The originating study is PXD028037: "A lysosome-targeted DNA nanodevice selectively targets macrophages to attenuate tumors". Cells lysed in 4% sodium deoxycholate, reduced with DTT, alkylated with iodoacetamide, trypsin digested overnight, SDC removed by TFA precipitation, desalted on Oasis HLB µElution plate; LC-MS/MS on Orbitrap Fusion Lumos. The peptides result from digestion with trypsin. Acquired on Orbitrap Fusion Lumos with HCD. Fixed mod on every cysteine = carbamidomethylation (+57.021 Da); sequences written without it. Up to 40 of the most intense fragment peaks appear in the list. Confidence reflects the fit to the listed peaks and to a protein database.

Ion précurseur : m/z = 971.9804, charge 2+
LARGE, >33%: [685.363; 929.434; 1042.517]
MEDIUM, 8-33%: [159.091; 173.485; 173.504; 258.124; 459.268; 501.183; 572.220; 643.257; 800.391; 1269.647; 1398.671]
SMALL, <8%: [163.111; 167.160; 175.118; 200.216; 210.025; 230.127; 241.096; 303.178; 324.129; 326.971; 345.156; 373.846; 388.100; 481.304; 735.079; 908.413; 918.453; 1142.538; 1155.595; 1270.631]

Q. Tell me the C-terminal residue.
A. The residue is arginine (R).

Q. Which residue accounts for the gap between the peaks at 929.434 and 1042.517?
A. The step is 113.083; leucine or isoleucine (L/I) has residue mass 113.084 and matches it.

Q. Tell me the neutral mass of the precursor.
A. The value is 1941.946 Da, the product of (m/z − 1.00728) and 2.

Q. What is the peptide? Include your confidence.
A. WASSLENLLEDPEGVQR
Certainty: confident

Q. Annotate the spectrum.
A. y1 at 175.118, y2 at 303.178, y4 at 459.268, y6 at 685.363, y7 at 800.391, y8 at 929.434, y9 at 1042.517, y10 at 1155.595, y11 at 1269.647, b2 at 258.124, b3 at 345.156, a2 at 230.127, imm(W) at 159.091

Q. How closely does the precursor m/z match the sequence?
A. theoretical_mz=971.9789; error=+1.6 ppm.

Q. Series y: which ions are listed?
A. y1, y2, y4, y6, y7, y8, y9, y10 and y11.

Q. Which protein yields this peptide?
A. Regulator of G-protein signaling 10 (Rgs10, Q9CQE5), residues 38 to 54.